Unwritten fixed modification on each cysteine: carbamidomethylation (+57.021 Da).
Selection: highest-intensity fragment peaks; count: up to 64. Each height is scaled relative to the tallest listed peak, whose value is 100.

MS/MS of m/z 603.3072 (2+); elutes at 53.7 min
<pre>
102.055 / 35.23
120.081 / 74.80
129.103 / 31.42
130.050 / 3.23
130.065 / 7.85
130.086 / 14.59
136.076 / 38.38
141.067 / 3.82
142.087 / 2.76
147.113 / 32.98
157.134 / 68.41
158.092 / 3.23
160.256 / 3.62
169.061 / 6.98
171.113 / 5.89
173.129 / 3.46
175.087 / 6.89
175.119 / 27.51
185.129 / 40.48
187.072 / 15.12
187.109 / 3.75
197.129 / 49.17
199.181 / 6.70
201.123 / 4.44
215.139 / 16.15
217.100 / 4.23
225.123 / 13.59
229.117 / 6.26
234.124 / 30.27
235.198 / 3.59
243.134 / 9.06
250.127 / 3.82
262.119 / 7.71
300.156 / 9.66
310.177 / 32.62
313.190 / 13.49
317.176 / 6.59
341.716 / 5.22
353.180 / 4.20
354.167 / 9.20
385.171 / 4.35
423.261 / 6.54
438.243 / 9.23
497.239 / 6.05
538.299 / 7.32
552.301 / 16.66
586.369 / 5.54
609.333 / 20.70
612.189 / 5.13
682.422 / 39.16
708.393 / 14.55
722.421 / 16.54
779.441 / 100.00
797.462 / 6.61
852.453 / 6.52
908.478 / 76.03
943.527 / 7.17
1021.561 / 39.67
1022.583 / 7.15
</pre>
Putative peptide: [-17.0265]-QLEGSGVELYK (confident)
PTMs: cyclisation to pyroglutamate on the N-terminus | Explained intensity: 29% | Cleavages seen: 7 of 10 | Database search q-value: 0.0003 | Protein: Peptidase, M24 (TPE_1651, S6A0D7) | Protein positions: 81-91 | Observed mass: 1204.600 Da | Residues whose order the peaks leave open: Q1-L2, G4-S5, G6-V7
Assignments:
<pre>
102.055 / 35.23 = E immonium
120.081 / 74.80 = ?
129.103 / 31.42 = y1-18
130.050 / 3.23 = ?
130.065 / 7.85 = ?
130.086 / 14.59 = y1-17
136.076 / 38.38 = Y immonium
141.067 / 3.82 = ?
142.087 / 2.76 = ?
147.113 / 32.98 = y1
157.134 / 68.41 = ?
158.092 / 3.23 = ?
160.256 / 3.62 = ?
169.061 / 6.98 = ?
171.113 / 5.89 = ?
173.129 / 3.46 = ?
175.087 / 6.89 = ?
175.119 / 27.51 = ?
185.129 / 40.48 = ?
187.072 / 15.12 = ?
187.109 / 3.75 = ?
197.129 / 49.17 = a2
199.181 / 6.70 = ?
201.123 / 4.44 = ?
215.139 / 16.15 = ?
217.100 / 4.23 = ?
225.123 / 13.59 = b2
229.117 / 6.26 = ?
234.124 / 30.27 = ?
235.198 / 3.59 = ?
243.134 / 9.06 = ?
250.127 / 3.82 = ?
262.119 / 7.71 = ?
300.156 / 9.66 = internal LEG
310.177 / 32.62 = y2
313.190 / 13.49 = ?
317.176 / 6.59 = ?
341.716 / 5.22 = ?
353.180 / 4.20 = ?
354.167 / 9.20 = b3
385.171 / 4.35 = ?
423.261 / 6.54 = y3
438.243 / 9.23 = ?
497.239 / 6.05 = ?
538.299 / 7.32 = ?
552.301 / 16.66 = y4
586.369 / 5.54 = ?
609.333 / 20.70 = ?
612.189 / 5.13 = ?
682.422 / 39.16 = ?
708.393 / 14.55 = y6
722.421 / 16.54 = ?
779.441 / 100.00 = ?
797.462 / 6.61 = ?
852.453 / 6.52 = y8
908.478 / 76.03 = ?
943.527 / 7.17 = ?
1021.561 / 39.67 = ?
1022.583 / 7.15 = ?
</pre>
Another precursor seems to contribute: AIIEGLAYSLR (2+), giving y1 175.119, b2 185.129, y4 538.299, y5 609.333, y6 722.421, y7 779.441

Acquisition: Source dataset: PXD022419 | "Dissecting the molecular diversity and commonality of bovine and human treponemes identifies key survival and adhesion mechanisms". Recorded for this sample: organism: Treponema pedis; material: cell pellet. Enzymatic digestion was performed using trypsin. Analysis was carried out on Q Exactive.